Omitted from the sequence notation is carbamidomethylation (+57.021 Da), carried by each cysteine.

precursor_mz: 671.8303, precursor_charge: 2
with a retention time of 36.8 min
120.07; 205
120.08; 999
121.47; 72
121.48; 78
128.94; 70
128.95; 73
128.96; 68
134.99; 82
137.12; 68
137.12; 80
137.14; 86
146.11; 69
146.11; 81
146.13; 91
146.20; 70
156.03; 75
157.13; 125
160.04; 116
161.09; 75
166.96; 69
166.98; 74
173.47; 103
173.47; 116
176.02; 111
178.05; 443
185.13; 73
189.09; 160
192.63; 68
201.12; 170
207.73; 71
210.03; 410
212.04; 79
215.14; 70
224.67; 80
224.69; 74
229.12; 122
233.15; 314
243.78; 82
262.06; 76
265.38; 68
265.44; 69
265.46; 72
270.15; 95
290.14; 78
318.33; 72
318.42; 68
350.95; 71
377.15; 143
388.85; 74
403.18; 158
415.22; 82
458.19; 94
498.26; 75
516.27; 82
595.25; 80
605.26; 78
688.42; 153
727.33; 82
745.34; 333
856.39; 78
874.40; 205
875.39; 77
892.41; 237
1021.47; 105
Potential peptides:
1. TSVDINDFFAIT	99%
Mods: none
Formula: C61H91N13O21
Theoretical neutral mass: 1341.6452 Da
Explained intensity: 51%
Bond coverage: 7 of 11
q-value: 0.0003
From protein: S-layer protein (KsCSTR_09970, A0A6G7GLF5)
Protein's organism: Kuenenia stuttgartiensis
Residues the ladder does not order: T1-S2, V3-D4, N6-D7, F9-A10
Ion assignments:
120.07; 205 y1+
120.08; 999 imm. F
121.47; 72 ?
121.48; 78 ?
128.94; 70 ?
128.95; 73 ?
128.96; 68 ?
134.99; 82 ?
137.12; 68 ?
137.12; 80 ?
137.14; 86 ?
146.11; 69 ?
146.11; 81 ?
146.13; 91 ?
146.20; 70 ?
156.03; 75 ?
157.13; 125 int. AI-CO
160.04; 116 ?
161.09; 75 a2+
166.96; 69 ?
166.98; 74 ?
173.47; 103 ?
173.47; 116 ?
176.02; 111 ?
178.05; 443 ?
185.13; 73 int. AI
189.09; 160 b2+
192.63; 68 ?
201.12; 170 int. DI-CO
207.73; 71 ?
210.03; 410 ?
212.04; 79 ?
215.14; 70 y2-H2O+
224.67; 80 ?
224.69; 74 ?
229.12; 122 int. DI
233.15; 314 y2+
243.78; 82 ?
262.06; 76 ?
265.38; 68 ?
265.44; 69 ?
265.46; 72 ?
270.15; 95 b3-H2O+
290.14; 78 ?
318.33; 72 ?
318.42; 68 ?
350.95; 71 ?
377.15; 143 int. NDF
388.85; 74 ?
403.18; 158 b4+
415.22; 82 int. SVDI
458.19; 94 int. DIND
498.26; 75 b5-H2O+
516.27; 82 b5+
595.25; 80 ?
605.26; 78 ?
688.42; 153 ?
727.33; 82 b7-H2O+
745.34; 333 b7+
856.39; 78 ?
874.40; 205 b8-H2O+
875.39; 77 b8-NH3+
892.41; 237 b8+
1021.47; 105 b9-H2O+

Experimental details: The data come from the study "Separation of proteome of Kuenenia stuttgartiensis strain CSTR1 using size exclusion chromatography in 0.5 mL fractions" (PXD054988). The sample material stems from Candidatus Kuenenia stuttgartensis. Conditions of this sample: run type: fraction series; strain: CSTR1; material: cell extract; extract: size exclusion fraction F3 (0.5 mL); fraction: F3. The enzyme used for digestion was trypsin. MS/MS on Orbitrap Fusion, fragmentation by HCD.